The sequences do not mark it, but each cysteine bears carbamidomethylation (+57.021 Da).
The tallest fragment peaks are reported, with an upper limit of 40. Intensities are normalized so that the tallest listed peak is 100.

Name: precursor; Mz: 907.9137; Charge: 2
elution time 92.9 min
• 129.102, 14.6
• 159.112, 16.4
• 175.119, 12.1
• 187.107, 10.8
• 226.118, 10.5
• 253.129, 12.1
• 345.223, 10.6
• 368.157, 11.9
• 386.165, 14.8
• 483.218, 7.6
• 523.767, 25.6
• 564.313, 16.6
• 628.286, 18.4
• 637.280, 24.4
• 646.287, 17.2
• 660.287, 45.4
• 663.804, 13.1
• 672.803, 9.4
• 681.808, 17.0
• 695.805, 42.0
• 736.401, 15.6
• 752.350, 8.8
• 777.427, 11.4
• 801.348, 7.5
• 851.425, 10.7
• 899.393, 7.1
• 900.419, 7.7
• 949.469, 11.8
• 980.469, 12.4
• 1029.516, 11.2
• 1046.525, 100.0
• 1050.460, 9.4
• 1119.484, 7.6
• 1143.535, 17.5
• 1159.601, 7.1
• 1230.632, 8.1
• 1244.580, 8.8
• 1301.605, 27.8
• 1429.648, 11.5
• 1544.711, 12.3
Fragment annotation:
- y(1), 175.12
- y(3), 345.22
- y(6), 736.40
- y(7), 851.43
- y(8), 980.47
- y(9), 1143.54
- y(10), 1244.58
- y(11), 1301.61
- y(12), 1429.65
- y(13), 1544.71
- b(3), 386.17
- b(2)-H2O, 253.13
- b(3)-H2O, 368.16
- parent-NH3++, 899.39
Call: [Formyl]-NKDQGTYEDYVEGLR [85%] / none of these [15%]
PTMs: formylation on the N-terminus
Monoisotopic mass: 1813.8119 Da
Error: +0.5 ppm
Intensity explained: 28%
Backbone bonds with an ion: 10 of 14
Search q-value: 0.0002
Protein match: Myosin light polypeptide 6 (Myl6, Q60605)
Residues: 80-94
Protein's organism: Mus musculus
Observed mass: 1813.813 Da

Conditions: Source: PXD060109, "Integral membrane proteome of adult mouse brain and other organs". The specimen is from Mus musculus. The protease used was trypsin.